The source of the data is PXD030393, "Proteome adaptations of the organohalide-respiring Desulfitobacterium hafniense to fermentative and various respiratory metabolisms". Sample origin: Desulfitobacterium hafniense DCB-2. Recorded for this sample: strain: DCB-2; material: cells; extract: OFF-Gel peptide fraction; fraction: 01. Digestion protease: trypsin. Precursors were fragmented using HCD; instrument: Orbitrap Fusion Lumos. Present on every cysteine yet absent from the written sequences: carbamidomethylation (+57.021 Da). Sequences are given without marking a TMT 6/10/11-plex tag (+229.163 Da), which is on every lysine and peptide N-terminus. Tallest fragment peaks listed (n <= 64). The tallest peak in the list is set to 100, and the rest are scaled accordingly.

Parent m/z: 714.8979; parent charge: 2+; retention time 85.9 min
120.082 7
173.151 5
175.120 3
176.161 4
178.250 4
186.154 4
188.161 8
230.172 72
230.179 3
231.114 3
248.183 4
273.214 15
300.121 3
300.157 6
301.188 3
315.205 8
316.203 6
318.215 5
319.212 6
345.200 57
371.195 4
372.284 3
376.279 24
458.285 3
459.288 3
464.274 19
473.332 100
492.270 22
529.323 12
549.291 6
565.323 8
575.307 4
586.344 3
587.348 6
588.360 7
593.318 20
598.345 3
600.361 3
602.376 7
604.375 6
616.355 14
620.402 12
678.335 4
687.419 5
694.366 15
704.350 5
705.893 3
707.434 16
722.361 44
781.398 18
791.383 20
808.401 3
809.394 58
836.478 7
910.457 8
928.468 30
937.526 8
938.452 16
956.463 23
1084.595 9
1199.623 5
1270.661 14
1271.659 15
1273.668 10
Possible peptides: {"DFTESFPK": "high"}
Elemental formula: C61[13C]8H103N11[15N]2O19
Precursor mass error: +7.7 ppm
Source protein: TraB family protein (Dhaf_2666, B8FW80)
Organism: Desulfitobacterium hafniense
Measured neutral mass: 1427.781 Da
Order not fixed by the main ion series: none
Peak identities: 120.082 [Imm-F], 230.172 [tag ion], 345.200 [b1], 376.279 [y1], 464.274 [a2], 473.332 [y2], 492.270 [b2], 565.323 [a3], 575.307 [b3-H2O], 593.318 [b3], 620.402 [y3], 694.366 [a4], 704.350 [b4-H2O], 705.893 [precursor-H2O++], 707.434 [y4], 722.361 [b4], 781.398 [a5], 791.383 [b5-H2O], 809.394 [b5], 836.478 [y5], 928.468 [a6], 937.526 [y6], 938.452 [b6-H2O], 956.463 [b6], 1084.595 [y7]